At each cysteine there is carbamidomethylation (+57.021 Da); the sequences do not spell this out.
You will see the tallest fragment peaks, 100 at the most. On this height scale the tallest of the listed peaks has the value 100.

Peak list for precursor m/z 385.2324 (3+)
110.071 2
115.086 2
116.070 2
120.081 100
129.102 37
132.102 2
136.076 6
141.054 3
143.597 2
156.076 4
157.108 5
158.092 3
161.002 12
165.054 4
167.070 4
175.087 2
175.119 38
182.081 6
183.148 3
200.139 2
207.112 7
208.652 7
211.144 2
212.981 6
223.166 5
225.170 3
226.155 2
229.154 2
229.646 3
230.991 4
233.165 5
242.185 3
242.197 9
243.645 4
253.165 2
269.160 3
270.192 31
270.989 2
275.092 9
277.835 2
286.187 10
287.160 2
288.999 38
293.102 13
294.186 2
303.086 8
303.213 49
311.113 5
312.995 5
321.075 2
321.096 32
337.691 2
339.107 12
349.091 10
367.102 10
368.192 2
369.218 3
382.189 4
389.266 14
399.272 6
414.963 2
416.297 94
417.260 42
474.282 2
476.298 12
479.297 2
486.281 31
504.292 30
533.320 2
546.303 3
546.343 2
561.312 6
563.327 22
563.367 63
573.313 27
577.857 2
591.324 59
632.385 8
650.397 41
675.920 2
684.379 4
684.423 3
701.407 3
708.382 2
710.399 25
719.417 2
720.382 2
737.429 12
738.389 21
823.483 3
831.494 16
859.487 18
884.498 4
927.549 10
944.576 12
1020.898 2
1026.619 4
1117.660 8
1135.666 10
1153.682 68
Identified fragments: 175.119 -> y1 +R, 303.213 -> y2 +K, 416.297 -> y3 +L, 208.652 -> y3(2+), 563.367 -> y4 +F, 650.397 -> y5 +S, 737.429 -> y6 +S, 369.218 -> y6(2+), 884.498 -> y7 +F, 270.192 -> b2 +RL, 417.260 -> b3 +F, 504.292 -> b4 +S, 591.324 -> b5 +S, 738.389 -> b6 +F, 157.108 -> y1-H2O, 158.092 -> y1-NH3, 286.187 -> y2-NH3, 143.597 -> y2-NH3(2+), 399.272 -> y3-NH3, 200.139 -> y3-NH3(2+), 546.343 -> y4-NH3, 632.385 -> y5-H2O, 719.417 -> y6-H2O, 253.165 -> b2-NH3, 486.281 -> b4-H2O, 243.645 -> b4-H2O(2+), 573.313 -> b5-H2O, 287.160 -> b5-H2O(2+), 720.382 -> b6-H2O, 242.197 -> a2, 389.266 -> a3, 476.298 -> a4, 563.327 -> a5, 710.399 -> a6, 1153.682 -> precursor, 242.185 -> int LK, 120.081 -> imm F
Call: RLFSSFLKR, probability 99%
Chemical formula: C54H88N16O12; Calculated monoisotopic mass: 1152.6768 Da; Precursor error: -1.2 ppm; Explained intensity: 68%; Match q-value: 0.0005; Source protein: Protein 4.1 (EPB41, P11171); Residues the ladder does not order: R1-L2

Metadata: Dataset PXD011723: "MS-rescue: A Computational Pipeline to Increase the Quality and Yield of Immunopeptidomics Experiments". The sample was taken from Homo sapiens. Detergent lysis, W6/32 anti-HLA class I immunoprecipitation, acid elution, reversed-phase prefractionation pooled into two fractions (odd/even), nano-UPLC-MS/MS on Orbitrap Fusion Lumos, unspecific cleavage, label-free. Sample conditions: strain: Jurkat; material: cells; health: T-cell acute lymphoblastic leukemia; treatment: lysis with Triton X-100; dose: 0.113% (w/v); detergent concentration: high relative to critical micelle concentration; extract: HLA class I immunoprecipitation (W6/32); fraction: pooled odd fractions. Peptides analyzed as is, no protease digest. MS instrument: Orbitrap Fusion Lumos.